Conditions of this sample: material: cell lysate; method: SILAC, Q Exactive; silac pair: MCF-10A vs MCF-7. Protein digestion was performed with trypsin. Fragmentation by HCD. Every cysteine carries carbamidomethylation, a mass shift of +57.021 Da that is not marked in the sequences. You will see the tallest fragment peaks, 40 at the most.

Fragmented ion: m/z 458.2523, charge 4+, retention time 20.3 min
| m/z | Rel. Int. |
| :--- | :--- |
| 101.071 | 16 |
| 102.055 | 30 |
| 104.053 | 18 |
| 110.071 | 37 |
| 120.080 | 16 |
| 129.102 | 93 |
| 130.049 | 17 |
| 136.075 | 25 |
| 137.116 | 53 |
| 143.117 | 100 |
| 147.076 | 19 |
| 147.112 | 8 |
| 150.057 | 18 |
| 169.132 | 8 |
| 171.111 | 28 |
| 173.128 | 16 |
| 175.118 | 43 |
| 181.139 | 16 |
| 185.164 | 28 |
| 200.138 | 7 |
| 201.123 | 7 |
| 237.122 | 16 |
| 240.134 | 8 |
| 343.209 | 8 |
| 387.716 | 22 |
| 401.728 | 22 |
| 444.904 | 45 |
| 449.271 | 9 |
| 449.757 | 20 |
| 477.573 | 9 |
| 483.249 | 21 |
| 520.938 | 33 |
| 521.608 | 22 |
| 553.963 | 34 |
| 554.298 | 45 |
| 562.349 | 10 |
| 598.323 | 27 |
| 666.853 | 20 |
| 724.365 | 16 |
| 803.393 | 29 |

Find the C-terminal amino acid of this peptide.
Residue: arginine (R).

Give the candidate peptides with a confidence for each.
GLVLDHGARHPDMKKR
Match confidence: 99%

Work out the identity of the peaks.
104.05 = imm M; 110.07 = imm H; 143.12 = a2; 171.11 = b2; 175.12 = y1; 387.72 = y6(2+); 444.90 = y11(3+); 483.25 = y12(3+); 520.94 = y13(3+); 553.96 = y14(3+); 554.30 = y14(3+) isotope; 562.35 = y4; 598.32 = y10(2+); 666.85 = y11(2+); 724.37 = y12(2+)

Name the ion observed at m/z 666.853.
m/z 666.853 = y11(2+); the last 11 residues (HGARHPDMKKR), charge 2+.

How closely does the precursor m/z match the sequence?
The error is -2.3 ppm, given a calculated m/z of 458.2533.